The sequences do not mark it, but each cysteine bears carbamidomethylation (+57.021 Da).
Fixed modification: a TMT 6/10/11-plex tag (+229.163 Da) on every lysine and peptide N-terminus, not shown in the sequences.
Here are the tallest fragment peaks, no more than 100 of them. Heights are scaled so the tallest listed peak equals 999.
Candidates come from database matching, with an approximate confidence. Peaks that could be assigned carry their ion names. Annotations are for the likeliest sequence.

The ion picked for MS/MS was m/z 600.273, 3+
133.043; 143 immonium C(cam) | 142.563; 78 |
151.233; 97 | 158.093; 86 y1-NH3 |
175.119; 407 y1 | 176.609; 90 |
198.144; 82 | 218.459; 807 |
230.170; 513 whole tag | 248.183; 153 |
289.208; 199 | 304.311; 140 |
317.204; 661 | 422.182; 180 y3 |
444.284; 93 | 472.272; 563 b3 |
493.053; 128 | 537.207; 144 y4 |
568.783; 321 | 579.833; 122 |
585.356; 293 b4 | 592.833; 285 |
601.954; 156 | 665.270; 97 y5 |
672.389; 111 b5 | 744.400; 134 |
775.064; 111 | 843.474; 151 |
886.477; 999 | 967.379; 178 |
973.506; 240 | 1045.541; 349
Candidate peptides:
- GGQISCSTNQDSCR 0.99
Elemental formula: C65[13C]4H116N23[15N]O28S2; Protein's organism: Rattus norvegicus; Stretches of unproven order: G1-Q3, C6-N9, S12-C13

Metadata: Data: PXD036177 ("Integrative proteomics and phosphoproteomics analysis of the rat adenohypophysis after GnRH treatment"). Origin (species): Rattus norvegicus. Sample details: material: adenohypophysis; multiplexed conditions: negative control and GnRH (gonadorelin) treated. The digestion used trypsin. MS2 spectra: HCD, acquired on Q Exactive HF.